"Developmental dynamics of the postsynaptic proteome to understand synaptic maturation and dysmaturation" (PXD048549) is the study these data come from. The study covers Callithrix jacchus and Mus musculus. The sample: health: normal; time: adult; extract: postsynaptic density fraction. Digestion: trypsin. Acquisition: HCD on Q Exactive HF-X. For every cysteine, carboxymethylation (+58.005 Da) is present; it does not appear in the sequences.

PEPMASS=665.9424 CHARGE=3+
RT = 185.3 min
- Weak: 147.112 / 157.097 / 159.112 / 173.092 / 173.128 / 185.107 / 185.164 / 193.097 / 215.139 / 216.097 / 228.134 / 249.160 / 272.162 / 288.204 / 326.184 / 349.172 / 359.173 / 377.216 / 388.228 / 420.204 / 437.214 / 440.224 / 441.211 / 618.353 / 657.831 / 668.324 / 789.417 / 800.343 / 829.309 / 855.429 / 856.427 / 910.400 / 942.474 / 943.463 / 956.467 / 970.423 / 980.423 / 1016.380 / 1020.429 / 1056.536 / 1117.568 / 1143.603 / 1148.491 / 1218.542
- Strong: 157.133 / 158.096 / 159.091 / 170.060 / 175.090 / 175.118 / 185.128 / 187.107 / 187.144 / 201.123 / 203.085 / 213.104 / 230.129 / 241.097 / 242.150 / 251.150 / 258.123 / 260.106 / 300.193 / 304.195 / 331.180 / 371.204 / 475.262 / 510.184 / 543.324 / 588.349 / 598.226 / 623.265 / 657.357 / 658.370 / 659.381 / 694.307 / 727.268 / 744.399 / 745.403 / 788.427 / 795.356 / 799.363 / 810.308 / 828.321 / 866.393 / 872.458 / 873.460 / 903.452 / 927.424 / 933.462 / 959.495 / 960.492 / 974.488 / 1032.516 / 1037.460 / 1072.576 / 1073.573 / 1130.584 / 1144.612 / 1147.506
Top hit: HLDACETMGNATAICSDK [good]
Formula: C78H126N22O33S3; Calculated monoisotopic mass: 1994.8020 Da; Backbone bonds with an ion: 14 of 17
Annotated peaks: y1 (147.112), y3 (349.172), y3^2 (175.090), y4 (510.184), y5 (623.265), y6 (694.307), y7 (795.356), y8 (866.393), y9 (980.423), y10 (1037.460), b2 (251.150), b4 (437.214), b5 (598.226), b6 (727.268), b7 (828.321), b9 (1016.380), y10-17 (1020.429), b7-18 (810.308)